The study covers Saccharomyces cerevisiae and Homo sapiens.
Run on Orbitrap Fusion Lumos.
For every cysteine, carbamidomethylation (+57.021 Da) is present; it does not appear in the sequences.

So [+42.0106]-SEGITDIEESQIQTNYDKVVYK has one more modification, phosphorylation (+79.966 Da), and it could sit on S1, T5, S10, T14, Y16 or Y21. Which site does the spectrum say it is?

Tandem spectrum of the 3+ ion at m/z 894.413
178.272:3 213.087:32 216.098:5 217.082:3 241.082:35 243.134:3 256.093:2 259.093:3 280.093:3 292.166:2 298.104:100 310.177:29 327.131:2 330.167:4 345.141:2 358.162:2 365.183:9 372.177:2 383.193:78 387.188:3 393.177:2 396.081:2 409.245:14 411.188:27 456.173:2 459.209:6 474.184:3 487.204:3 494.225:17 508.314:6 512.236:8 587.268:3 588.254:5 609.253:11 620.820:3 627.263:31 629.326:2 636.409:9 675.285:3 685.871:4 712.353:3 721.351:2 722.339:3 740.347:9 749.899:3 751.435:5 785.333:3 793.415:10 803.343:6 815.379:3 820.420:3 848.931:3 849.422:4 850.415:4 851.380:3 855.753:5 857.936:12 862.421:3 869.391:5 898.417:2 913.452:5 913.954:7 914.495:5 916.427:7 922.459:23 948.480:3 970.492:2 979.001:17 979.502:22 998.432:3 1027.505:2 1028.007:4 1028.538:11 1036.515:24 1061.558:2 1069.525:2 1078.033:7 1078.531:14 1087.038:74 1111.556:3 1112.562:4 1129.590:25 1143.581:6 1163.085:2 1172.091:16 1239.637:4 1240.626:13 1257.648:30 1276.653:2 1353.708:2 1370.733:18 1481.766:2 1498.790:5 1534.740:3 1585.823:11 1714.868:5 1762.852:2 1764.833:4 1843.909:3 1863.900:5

So it is S1: [+42.0106]-S[+79.9663]EGITDIEESQIQTNYDKVVYK. The signal assigned to y18^2 at 1087.038, y19^2 at 1143.581 and y20^2 at 1172.091 is compatible with S1 and not with T5. Supporting ion data: y15^2 at 922.459, y17^2 at 1036.515 and y18^2 at 1087.038. Fit: S1, not S10. On the basis of y18^2 at 1087.038, y9 at 1129.590 and y10 at 1257.648, the site that fits is S1, not T14.

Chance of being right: 99%
Peak annotations: 310.18 y2; 409.25 y3; 508.31 y4; 636.41 y5; 751.44 y6; 914.50 y7; 1028.54 y8; 1129.59 y9; 1257.65 y10; 629.33 y10^2; 1370.73 y11; 685.87 y11^2; 1498.79 y12; 749.90 y12^2; 1585.82 y13; 793.42 y13^2; 1714.87 y14; 857.94 y14^2; 1843.91 y15; 922.46 y15^2; 979.00 y16^2; 1036.52 y17^2; 1087.04 y18^2; 1143.58 y19^2; 1172.09 y20^2; 396.08 b3; 292.17 y2-H2O; 1112.56 y9-NH3; 1239.64 y10-H2O; 1240.63 y10-NH3; 620.82 y10-NH3^2; 1353.71 y11-NH3; 1481.77 y12-NH3; 848.93 y14-H2O^2; 849.42 y14-NH3^2; 913.45 y15-H2O^2; 970.49 y16-NH3^2; 1027.51 y17-H2O^2; 1028.01 y17-NH3^2; 1078.03 y18-H2O^2; 1078.53 y18-NH3^2; 1163.09 y20-H2O^2; 241.08 b2-H3PO4; 298.10 b3-H3PO4; 411.19 b4-H3PO4; 512.24 b5-H3PO4; 627.26 b6-H3PO4; 740.35 b7-H3PO4; 869.39 b8-H3PO4; 998.43 b9-H3PO4; 216.10 internal SQ; 217.08 internal TD; 243.13 internal IE; 259.09 internal EE; 327.13 internal ESQ-H2O; 330.17 internal ITD; 345.14 internal ESQ; 358.16 internal DIE; 372.18 internal IEE; 387.19 internal GITD; 459.21 internal TDIE; 474.18 internal EESQ; 487.20 internal DIEE; 913.95 y15-H2O^2 isotope; 979.50 y16^2 isotope